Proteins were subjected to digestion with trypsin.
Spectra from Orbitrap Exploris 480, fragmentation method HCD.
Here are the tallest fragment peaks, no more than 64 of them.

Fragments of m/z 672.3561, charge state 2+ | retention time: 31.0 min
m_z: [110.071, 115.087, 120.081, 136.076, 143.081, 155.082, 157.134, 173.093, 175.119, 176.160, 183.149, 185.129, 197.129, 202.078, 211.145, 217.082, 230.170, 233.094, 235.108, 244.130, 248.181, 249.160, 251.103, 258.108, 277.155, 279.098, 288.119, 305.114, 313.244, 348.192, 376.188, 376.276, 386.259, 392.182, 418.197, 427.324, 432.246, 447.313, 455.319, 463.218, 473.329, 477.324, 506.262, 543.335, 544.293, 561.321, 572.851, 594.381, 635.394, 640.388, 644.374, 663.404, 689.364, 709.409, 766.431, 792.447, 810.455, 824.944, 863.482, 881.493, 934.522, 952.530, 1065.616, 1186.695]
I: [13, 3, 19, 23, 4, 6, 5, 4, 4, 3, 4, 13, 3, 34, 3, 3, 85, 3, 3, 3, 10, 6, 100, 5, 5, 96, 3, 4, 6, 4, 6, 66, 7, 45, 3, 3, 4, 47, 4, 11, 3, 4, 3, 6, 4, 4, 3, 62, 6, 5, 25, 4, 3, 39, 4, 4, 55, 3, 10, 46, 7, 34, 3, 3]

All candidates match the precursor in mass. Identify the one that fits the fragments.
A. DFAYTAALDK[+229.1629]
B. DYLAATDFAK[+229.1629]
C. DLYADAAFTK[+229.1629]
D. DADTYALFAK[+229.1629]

B, which is DYLAATDFAK[+229.1629]. The number of matched b and y ions is 1 for A, 11 for B, 6 for C and 3 for D.

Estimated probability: 0.99
Explained peaks: 115.087 is int. AA-CO | 120.081 is F immonium | 136.076 is Y immonium | 143.081 is int. AA | 155.082 is int. AT-H2O | 157.134 is int. LA-CO | 173.093 is int. AT | 185.129 is int. LA | 217.082 is int. TD | 230.170 is cleaved tag | 244.130 is int. AAT | 249.160 is int. YL-CO | 251.103 is a2 | 277.155 is int. YL | 279.098 is b2 | 288.119 is int. ATD | 348.192 is int. YLA | 376.276 is y1 | 392.182 is b3 | 432.246 is y6-H2O++ | 447.313 is y2 | 463.218 is b4 | 594.381 is y3 | 709.409 is y4 | 792.447 is y5-H2O | 810.455 is y5 | 863.482 is y6-H2O | 881.493 is y6 | 934.522 is y7-H2O | 952.530 is y7 | 1065.616 is y8